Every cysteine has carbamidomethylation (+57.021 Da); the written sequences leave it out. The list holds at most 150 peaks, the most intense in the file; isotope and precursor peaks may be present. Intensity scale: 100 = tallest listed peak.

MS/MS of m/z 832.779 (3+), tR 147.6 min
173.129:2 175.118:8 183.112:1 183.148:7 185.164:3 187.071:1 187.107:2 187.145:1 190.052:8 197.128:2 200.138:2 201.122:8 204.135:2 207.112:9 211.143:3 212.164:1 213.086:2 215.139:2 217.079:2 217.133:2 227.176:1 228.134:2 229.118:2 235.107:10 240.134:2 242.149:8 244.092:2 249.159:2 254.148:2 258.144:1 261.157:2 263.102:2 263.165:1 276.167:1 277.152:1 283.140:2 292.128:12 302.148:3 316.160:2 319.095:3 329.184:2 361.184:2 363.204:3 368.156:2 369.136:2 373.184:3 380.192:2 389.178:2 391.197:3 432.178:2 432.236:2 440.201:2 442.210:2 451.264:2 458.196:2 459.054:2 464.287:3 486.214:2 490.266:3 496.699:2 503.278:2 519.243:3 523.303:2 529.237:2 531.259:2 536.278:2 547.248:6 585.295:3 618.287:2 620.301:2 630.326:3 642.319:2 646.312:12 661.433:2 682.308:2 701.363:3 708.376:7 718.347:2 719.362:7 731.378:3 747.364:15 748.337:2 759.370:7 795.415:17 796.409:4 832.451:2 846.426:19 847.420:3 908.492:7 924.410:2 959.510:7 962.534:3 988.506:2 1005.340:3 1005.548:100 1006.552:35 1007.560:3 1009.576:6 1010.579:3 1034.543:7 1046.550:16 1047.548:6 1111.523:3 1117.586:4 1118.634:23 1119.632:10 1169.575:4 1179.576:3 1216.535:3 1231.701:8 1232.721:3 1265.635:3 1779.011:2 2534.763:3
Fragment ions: 1005.548 -> y8, 1006.552 -> y8 M+1, 1118.634 -> y9, 795.415 -> y6, 292.128 -> b3, 1119.632 -> y9 M+1, 235.107 -> b2, 207.112 -> a2, 175.118 -> y1, 1231.701 -> y10, 201.122 -> internal IS, 708.376 -> y5, 183.148 -> internal LP-28, 719.362 -> b8, 908.492 -> y7, 547.248 -> internal PFGSSA, 391.197 -> b4, 211.143 -> internal LP, 363.204 -> a4, 630.326 -> b7-18, 1007.560 -> y8 M+2, 490.266 -> b5, 302.148 -> internal PFG, 701.363 -> b8-18, 373.184 -> b4-18, 503.278 -> y8^2, 988.506 -> y8-17, 240.134 -> internal AAP, 187.107 -> internal VS, 249.159 -> internal YI-28, 389.178 -> internal PFGS, 451.264 -> y3, 173.129 -> internal IS-28, 277.152 -> internal YI, 227.176 -> internal IL, 258.144 -> internal VSA, 183.112 -> internal IS-18
Suggested sequence: SFGVVSAAPFGSSAILPISWAYIR
Probability correct: 99%
Elemental formula: C119H178N28O31
Theoretical neutral mass: 2495.3213 Da
Explained intensity: 56%
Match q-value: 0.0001
Precursor neutral mass: 2495.315 Da
Order not fixed by the main ion series: S1-F2, S6-A8, P9-A14, W20-A21, Y22-I23

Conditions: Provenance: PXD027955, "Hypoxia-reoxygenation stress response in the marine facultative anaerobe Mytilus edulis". Sample species: Mytilus edulis. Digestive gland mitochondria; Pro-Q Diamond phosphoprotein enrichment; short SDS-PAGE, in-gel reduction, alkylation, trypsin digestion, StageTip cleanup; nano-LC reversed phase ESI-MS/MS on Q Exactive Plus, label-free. The sample: material: digestive gland mitochondria; extract: phosphoprotein enrichment; treatment: normoxic control. Peptides were produced with trypsin as the protease.